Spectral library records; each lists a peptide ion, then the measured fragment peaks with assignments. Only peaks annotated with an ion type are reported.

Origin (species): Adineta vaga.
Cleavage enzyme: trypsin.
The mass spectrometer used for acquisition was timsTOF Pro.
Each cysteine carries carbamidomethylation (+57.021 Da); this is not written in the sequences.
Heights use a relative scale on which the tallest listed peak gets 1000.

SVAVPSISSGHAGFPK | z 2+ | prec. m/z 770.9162
1184.606;1000 <y12>
1166.585;41 <y12-H2O>
1087.547;62 <y11>
1022.510;50 <b11>
1000.525;40 <y10>
887.440;330 <y9>
762.400;52 <p-NH3++>
713.375;48 <y7>
677.855;43 <y14++>
656.349;33 <y6>
642.339;217 <y13++>
636.370;57 <b7-H2O>
592.806;923 <y12++>
583.810;65 <y12-H2O++>
544.279;70 <y11++>
541.299;47 <b6>
529.258;134 <internal-PSISSG>
501.269;61 <y10++ M+1>
500.768;51 <y10++>
472.243;56 <internal-PSISS>
357.217;134 <b4>
329.221;123 <a4>
258.145;317 <b3>
Probability: 99%

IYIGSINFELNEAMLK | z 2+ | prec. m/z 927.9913
1578.822;83 <y14>
1465.737;583 <y13>
1408.718;242 <y12>
1321.680;159 <y11>
1208.599;928 <y10>
1094.554;578 <y9>
947.489;969 <y8>
918.982;69 <p-H2O++>
908.491;99 <b8>
890.487;61 <b8-H2O>
871.947;427 <y15++ M+1>
871.445;337 <y15++>
818.444;537 <y7>
789.912;1000 <y14++>
781.903;183 <y14-NH3++ M+1>
781.400;121 <y14-NH3++>
761.415;241 <b7>
744.394;105 <b7-NH3>
724.861;59 <y13-NH3++>
705.360;482 <y6>
704.861;94 <y12++>
688.335;65 <y6-NH3>
647.375;160 <b6>
629.367;316 <b6-H2O>
619.384;169 <a6>
591.318;184 <y5>
534.293;520 <b5>
516.281;279 <b5-H2O>
506.298;270 <a5>
462.274;215 <y4>
447.261;242 <b4>
421.209;189 <internal-YIGS>
391.237;195 <y3>
390.244;160 <b3>
372.190;99 <internal-GSIN>
334.179;120 <internal-YIG>
277.154;818 <b2>
249.160;600 <a2>
Probability: 99%

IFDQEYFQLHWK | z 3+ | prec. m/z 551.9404
1261.608;203 <y9-NH3>
1150.564;333 <y8>
1021.525;250 <y7>
858.466;1000 <y6>
770.872;637 <y11++>
711.399;816 <y5>
697.330;913 <y10++>
688.332;262 <y10-H2O++>
639.814;142 <y9++>
633.289;181 <b5>
630.810;120 <y9-H2O++>
583.335;245 <y4>
526.274;208 <internal-FQLH>
511.267;234 <y7++>
470.250;606 <y3>
391.160;345 <internal-FDQ>
373.135;170 <internal-DQE>
333.192;748 <y2>
233.165;170 <a2>
Probability: 99%

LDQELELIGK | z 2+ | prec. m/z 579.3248
1044.556;562 <y9>
1027.531;175 <y9-NH3>
929.529;632 <y8>
912.507;503 <y8-NH3>
841.437;214 <b7>
824.404;62 <b7-NH3>
813.433;50 <a7>
801.471;981 <y7>
783.465;148 <y7-H2O>
728.349;411 <b6>
711.322;83 <b6-NH3>
672.430;1000 <y6>
599.310;169 <b5>
571.311;77 <a5>
559.345;621 <y5>
500.236;78 <internal-QELE>
486.223;215 <b4>
485.261;123 <internal-ELEL>
469.188;91 <b4-NH3>
468.211;53 <b4-H2O>
458.224;79 <a4>
456.763;94 <y8-NH3++>
456.268;303 <y8-H2O++>
430.303;389 <y4>
373.136;329 <internal-DQE>
372.175;75 <internal-ELE>
357.179;156 <b3>
356.221;114 <internal-LEL>
354.166;48 <internal-ELE-H2O>
317.218;189 <y3>
Probability: 99%

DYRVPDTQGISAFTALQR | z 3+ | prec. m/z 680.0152
1063.589;233 <y10>
1033.479;359 <b9 M+1>
1032.476;290 <b9>
1006.568;102 <y9>
976.461;93 <b8 M+1>
975.457;87 <b8>
947.457;76 <a8>
893.482;1000 <y8>
847.396;174 <b7>
806.448;228 <y7>
767.364;64 <b14-H2O++>
746.343;240 <b6>
735.417;583 <y6>
588.347;375 <y5>
570.331;65 <y5-H2O>
534.267;446 <b4>
508.236;66 <b9-NH3++>
487.301;190 <y4>
447.242;74 <y8++>
435.202;110 <b3>
424.198;74 <b7++>
251.105;63 <a2>
Probability: 99%

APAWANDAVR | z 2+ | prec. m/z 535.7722
1000.502;75 <y9 M+1>
999.505;71 <y9>
902.447;886 <y8>
885.424;28 <y8-NH3>
831.412;1000 <y7>
814.390;62 <y7-NH3>
797.366;24 <b8>
726.325;12 <b7>
655.285;12 <internal-PAWAND>
645.332;930 <y6>
628.302;45 <y6-NH3>
627.322;23 <y6-H2O>
574.295;391 <y5>
557.267;52 <y5-NH3>
540.258;17 <internal-PAWAN>
527.261;17 <p-NH3++>
526.769;13 <p-H2O++>
500.256;324 <y9++>
497.250;37 <b5>
491.743;16 <y9-NH3++>
469.260;11 <a5>
460.254;34 <y4>
452.227;22 <y8++ M+1>
451.727;19 <y8++>
426.212;103 <b4>
416.211;70 <y7++>
407.696;24 <y7-NH3++>
398.218;131 <a4>
355.176;78 <internal-PAW>
345.226;139 <y3>
240.135;46 <b3>
Probability: 99%